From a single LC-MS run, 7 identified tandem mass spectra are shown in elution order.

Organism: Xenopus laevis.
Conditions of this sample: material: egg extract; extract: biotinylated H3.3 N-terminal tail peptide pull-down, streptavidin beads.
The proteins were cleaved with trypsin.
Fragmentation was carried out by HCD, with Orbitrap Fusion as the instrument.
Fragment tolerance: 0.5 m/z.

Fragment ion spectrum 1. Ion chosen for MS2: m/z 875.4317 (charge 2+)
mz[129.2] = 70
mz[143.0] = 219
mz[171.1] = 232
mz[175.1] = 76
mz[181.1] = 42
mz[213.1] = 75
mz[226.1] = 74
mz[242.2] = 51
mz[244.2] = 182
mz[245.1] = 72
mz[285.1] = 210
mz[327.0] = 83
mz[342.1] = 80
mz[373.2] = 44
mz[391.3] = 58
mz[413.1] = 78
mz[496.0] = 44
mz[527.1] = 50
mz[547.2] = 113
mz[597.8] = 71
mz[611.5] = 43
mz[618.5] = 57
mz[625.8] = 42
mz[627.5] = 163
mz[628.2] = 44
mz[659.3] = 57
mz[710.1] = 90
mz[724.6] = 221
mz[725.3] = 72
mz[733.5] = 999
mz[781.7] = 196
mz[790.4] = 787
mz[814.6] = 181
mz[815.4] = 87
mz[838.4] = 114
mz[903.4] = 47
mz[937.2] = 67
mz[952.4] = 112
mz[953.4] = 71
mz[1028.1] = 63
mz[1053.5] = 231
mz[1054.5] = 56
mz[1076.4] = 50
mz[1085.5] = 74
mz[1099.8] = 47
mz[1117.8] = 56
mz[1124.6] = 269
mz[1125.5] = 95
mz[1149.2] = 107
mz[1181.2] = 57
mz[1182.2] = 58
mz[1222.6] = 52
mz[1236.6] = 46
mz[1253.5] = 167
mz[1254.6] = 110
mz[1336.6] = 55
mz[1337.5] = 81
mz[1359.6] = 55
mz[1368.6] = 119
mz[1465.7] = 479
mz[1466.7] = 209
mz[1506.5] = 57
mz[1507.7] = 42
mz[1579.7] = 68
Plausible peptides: {"AVNPDEATNQYRFPK": "secure, 99%"}
Error: +0.4 ppm
Share of listed intensity explained: 70%
Annotated peaks:
244.2 → y2
391.3 → y3
547.2 → y4
838.4 → y6
952.4 → y7
1053.5 → y8
1124.6 → y9
1253.5 → y10
627.5 → y10^2
1368.6 → y11
1465.7 → y12
733.5 → y12^2
1579.7 → y13
790.4 → y13^2
171.1 → b2
285.1 → b3
1359.6 → b12
1506.5 → b13
129.2 → y1-H2O
226.1 → y2-H2O
373.2 → y3-H2O
1236.6 → y10-NH3
724.6 → y12-H2O^2
143.0 → a2
953.4 → y7 isotope
1054.5 → y8 isotope
1125.5 → y9 isotope
1254.6 → y10 isotope
1466.7 → y12 isotope
1507.7 → b13 isotope

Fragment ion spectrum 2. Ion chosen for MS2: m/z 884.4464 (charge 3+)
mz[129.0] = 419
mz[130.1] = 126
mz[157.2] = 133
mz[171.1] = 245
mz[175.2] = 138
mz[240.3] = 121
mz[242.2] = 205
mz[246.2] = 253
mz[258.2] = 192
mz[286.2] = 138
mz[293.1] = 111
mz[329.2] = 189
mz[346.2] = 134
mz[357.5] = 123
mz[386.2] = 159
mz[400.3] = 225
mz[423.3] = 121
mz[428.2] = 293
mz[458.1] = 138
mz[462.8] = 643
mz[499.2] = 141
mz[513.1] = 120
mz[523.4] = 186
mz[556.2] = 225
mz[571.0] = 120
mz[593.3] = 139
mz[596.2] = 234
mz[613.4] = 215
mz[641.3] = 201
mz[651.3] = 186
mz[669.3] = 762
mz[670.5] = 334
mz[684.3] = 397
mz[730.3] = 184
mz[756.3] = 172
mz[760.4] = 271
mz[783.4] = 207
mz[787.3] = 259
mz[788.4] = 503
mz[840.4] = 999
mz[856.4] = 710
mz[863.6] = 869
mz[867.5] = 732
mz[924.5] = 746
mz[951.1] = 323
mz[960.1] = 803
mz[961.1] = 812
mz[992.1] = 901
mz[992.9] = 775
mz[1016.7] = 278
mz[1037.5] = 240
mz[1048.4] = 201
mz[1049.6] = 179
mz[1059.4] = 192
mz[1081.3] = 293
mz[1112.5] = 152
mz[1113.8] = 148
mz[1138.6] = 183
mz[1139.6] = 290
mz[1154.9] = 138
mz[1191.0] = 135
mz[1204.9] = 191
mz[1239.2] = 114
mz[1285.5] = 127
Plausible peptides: {"VAAGEKIPM(+15.99)TQEEITLHGHAFEAR": "secure, 99%"}
Error: +0.0 ppm
Share of listed intensity explained: 35%
Annotated peaks:
175.2 → y1
246.2 → y2
593.3 → y5
730.3 → y6
787.3 → y7
924.5 → y8
462.8 → y8^2
1037.5 → y9
1138.6 → y10
992.1 → y17^2
1048.4 → y18^2
1112.5 → y19^2
171.1 → b2
242.2 → b3
428.2 → b5
556.2 → b6
669.3 → b7
1239.2 → b23^2
157.2 → y1-H2O
651.3 → b7-H2O
641.3 → a7 or b18^3
670.5 → b7 isotope

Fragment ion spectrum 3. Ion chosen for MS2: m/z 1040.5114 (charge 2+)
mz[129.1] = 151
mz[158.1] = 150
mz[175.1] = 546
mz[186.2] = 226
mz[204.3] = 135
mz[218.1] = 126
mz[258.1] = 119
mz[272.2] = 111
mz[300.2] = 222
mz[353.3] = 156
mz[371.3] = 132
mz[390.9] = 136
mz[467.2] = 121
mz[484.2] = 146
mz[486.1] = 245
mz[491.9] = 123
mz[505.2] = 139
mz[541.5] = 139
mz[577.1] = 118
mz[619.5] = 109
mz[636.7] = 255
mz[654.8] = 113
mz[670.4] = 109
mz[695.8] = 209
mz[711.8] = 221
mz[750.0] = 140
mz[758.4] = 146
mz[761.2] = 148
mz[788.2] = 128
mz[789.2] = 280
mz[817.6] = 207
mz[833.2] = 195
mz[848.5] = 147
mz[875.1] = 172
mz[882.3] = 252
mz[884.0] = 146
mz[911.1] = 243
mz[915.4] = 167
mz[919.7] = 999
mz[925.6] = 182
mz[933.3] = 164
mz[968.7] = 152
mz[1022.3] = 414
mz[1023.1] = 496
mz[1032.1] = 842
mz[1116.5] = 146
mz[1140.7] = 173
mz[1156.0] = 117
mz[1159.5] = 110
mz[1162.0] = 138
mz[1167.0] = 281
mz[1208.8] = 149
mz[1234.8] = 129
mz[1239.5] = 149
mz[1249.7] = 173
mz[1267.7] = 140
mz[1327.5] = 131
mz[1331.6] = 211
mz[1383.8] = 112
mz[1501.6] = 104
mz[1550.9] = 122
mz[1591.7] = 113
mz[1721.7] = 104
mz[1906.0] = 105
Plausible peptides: {"IEGVYARDETEFYFGKR": "probable, 90%"}
Error: +1.0 ppm
Share of listed intensity explained: 25%
Annotated peaks:
175.1 → y1
670.4 → y5
817.6 → y6
919.7 → y15^2
300.2 → b3
789.2 → b7
1906.0 → b16
158.1 → y1-NH3
1501.6 → y12-NH3
1116.5 → b10-H2O
272.2 → a3
371.3 → a4

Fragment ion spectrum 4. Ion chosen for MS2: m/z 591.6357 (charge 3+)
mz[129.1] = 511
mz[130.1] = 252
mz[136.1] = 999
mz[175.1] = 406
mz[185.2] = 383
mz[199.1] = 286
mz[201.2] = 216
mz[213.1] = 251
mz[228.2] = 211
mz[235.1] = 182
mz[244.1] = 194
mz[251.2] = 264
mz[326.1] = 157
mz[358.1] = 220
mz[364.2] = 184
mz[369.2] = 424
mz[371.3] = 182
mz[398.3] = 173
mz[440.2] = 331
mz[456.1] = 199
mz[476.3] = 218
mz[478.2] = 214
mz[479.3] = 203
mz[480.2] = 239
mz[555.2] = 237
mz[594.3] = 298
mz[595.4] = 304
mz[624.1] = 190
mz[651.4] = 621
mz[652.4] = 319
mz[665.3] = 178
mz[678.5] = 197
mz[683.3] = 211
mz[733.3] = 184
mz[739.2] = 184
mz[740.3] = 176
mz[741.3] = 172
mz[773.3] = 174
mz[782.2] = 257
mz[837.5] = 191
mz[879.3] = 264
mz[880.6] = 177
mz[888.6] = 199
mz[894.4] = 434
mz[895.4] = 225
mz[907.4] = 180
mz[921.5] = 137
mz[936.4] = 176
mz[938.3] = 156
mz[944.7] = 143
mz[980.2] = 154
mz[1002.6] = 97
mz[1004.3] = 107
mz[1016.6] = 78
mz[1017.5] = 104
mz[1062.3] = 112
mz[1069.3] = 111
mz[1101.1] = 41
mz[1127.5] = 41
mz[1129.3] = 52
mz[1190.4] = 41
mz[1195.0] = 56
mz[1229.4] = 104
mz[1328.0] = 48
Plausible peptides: {"VPVAGMQGPGPMGPQPPR": "secure, 98%"}
Error: -0.5 ppm
Share of listed intensity explained: 38%
Annotated peaks:
175.1 → y1
369.2 → y3
185.2 → y3^2
594.3 → y5
651.4 → y6
326.1 → y6^2
879.3 → y8
440.2 → y8^2
936.4 → y9
739.2 → y15^2
555.2 → b6
683.3 → b7
894.4 → b10
480.2 → y4-NH3
1016.6 → y10-NH3
665.3 → b7-H2O
837.5 → y17^2 or b9
652.4 → y6 isotope
895.4 → b10 isotope

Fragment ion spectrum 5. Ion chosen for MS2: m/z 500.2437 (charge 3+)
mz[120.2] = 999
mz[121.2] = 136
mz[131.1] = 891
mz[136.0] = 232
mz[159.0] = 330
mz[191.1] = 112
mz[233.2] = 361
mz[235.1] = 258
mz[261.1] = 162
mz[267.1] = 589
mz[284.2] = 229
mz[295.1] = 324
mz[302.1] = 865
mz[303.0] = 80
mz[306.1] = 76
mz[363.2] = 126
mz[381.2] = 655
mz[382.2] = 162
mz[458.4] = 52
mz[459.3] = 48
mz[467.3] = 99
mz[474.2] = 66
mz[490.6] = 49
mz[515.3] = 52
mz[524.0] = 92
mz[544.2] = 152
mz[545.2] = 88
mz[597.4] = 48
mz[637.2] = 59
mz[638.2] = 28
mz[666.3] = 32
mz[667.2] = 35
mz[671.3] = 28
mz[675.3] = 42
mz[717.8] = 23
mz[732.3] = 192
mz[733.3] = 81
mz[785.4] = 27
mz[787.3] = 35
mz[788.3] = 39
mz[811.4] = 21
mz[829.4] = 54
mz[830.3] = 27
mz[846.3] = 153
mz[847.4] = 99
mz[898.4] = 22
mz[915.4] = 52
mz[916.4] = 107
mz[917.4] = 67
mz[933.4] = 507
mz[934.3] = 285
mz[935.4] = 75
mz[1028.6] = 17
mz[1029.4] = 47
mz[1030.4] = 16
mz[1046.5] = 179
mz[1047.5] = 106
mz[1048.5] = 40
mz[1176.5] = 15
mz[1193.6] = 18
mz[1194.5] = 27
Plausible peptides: {"SAFFLSNGMYPHK": "secure, 99%"}
Error: +1.2 ppm
Share of listed intensity explained: 69%
Annotated peaks:
284.2 → y2
381.2 → y3
191.1 → y3^2
544.2 → y4
675.3 → y5
732.3 → y6
846.3 → y7
933.4 → y8
467.3 → y8^2
1046.5 → y9
524.0 → y9^2
1193.6 → y10
597.4 → y10^2
671.3 → y11^2
159.0 → b2
306.1 → b3
267.1 → y2-NH3
363.2 → y3-H2O
829.4 → y7-NH3
915.4 → y8-H2O
916.4 → y8-NH3
131.1 → a2
120.2 → imm F
136.0 → imm Y
382.2 → y3 isotope
733.3 → y6 isotope
830.3 → y7-NH3 isotope
847.4 → y7 isotope
917.4 → y8-NH3 isotope
934.3 → y8 isotope
1047.5 → y9 isotope

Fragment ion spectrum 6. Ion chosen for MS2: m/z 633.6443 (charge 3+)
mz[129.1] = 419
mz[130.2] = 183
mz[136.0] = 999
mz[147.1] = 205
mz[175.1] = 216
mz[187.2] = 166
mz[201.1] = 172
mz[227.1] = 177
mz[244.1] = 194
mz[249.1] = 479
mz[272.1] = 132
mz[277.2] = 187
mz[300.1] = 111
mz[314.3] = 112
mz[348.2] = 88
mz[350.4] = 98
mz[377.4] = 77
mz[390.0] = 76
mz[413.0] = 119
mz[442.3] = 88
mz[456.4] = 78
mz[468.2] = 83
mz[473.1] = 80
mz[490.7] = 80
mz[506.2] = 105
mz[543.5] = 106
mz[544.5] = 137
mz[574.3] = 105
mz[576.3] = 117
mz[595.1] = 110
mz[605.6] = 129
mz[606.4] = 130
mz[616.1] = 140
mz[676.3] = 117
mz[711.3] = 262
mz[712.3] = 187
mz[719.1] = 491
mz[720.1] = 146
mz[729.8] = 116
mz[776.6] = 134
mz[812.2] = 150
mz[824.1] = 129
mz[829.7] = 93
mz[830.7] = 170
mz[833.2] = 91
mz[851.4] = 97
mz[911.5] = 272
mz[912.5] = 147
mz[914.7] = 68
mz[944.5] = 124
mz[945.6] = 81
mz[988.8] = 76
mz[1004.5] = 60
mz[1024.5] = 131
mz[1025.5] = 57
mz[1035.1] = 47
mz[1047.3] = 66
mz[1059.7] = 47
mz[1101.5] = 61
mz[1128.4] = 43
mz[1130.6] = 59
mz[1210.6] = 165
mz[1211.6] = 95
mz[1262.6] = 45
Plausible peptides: {"YLADPEWLSIHHFDR": "secure, 99%"}
Error: -0.0 ppm
Share of listed intensity explained: 45%
Annotated peaks:
175.1 → y1
574.3 → y4
711.3 → y5
911.5 → y7
456.4 → y7^2
1024.5 → y8
1210.6 → y9
719.1 → y11^2
776.6 → y12^2
812.2 → y13^2
277.2 → b2
348.2 → b3
595.1 → b10^2
272.1 → y2-H2O
249.1 → a2
136.0 → imm Y
912.5 → y7 isotope
1025.5 → y8 isotope
1211.6 → y9 isotope

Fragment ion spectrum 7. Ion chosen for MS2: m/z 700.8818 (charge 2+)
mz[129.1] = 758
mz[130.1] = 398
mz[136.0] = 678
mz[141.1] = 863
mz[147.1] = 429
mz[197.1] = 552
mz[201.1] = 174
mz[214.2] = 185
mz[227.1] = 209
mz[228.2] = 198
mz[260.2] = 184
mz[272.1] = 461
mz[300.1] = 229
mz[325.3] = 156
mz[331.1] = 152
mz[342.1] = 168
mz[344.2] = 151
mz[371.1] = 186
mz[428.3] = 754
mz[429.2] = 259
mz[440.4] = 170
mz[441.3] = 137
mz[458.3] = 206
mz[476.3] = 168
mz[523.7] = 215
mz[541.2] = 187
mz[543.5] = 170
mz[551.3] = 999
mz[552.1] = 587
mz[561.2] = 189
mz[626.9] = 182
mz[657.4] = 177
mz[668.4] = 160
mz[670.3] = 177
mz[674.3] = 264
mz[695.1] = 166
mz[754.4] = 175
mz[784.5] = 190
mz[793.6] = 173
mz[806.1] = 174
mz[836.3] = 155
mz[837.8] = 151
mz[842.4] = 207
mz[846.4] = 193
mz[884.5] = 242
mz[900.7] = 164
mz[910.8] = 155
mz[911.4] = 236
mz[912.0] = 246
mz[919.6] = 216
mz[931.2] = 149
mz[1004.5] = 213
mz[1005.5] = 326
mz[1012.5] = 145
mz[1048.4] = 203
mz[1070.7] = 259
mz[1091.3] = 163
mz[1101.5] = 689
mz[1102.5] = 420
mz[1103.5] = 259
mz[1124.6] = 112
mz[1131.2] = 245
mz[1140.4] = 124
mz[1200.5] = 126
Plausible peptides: {"IWPGYNELPAIK": "secure, 99%"}
Error: -0.7 ppm
Share of listed intensity explained: 42%
Annotated peaks:
147.1 → y1
260.2 → y2
331.1 → y3
428.3 → y4
541.2 → y5
670.3 → y6
784.5 → y7
1004.5 → y9
1101.5 → y10
551.3 → y10^2
300.1 → b2
1070.7 → b9
129.1 → y1-H2O
842.4 → b7-H2O
1124.6 → b10-NH3
272.1 → a2
136.0 → imm Y
429.2 → y4 isotope
1102.5 → y10 isotope